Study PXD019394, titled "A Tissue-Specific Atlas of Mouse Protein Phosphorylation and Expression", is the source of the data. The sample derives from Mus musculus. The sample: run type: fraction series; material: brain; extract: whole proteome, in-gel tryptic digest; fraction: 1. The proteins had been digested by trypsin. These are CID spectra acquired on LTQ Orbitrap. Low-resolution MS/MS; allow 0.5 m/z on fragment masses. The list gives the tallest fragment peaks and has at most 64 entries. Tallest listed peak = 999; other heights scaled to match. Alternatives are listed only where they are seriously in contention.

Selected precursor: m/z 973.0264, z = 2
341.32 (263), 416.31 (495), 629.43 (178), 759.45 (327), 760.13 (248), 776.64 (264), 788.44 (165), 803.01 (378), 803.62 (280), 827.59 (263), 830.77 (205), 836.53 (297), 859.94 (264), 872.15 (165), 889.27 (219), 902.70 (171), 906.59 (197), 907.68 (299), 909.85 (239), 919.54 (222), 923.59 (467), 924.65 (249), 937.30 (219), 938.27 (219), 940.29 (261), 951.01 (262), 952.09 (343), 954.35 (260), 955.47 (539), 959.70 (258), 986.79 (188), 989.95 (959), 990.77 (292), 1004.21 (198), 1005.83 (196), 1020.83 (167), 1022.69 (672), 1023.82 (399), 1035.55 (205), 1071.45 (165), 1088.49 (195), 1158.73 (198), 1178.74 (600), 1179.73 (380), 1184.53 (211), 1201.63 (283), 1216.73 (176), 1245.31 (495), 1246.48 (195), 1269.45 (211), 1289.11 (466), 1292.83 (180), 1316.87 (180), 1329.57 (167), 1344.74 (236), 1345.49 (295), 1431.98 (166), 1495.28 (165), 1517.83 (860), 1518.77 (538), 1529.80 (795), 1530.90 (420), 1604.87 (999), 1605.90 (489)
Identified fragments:
- 416.31: y3
- 629.43: y5
- 1178.74: y10
- 1517.83: y13
- 1604.87: y14
- 803.01: y14++
- 341.32: b3
- 1316.87: b12
- 1529.80: b14
- 906.59: b9-NH3
- 759.45: y13++ or y6-NH3
- 923.59: y7 or b9
- 1022.69: y8 or b10
- 1179.73: y10 M+1
- 1518.77: y13 M+1
- 1530.90: b14 M+1
- 1605.90: y14 M+1
What it could be:
  NLISPELGVVFFNVPD[Carbamidomethyl]K (prob. 70%)
  anything else (prob. 30%)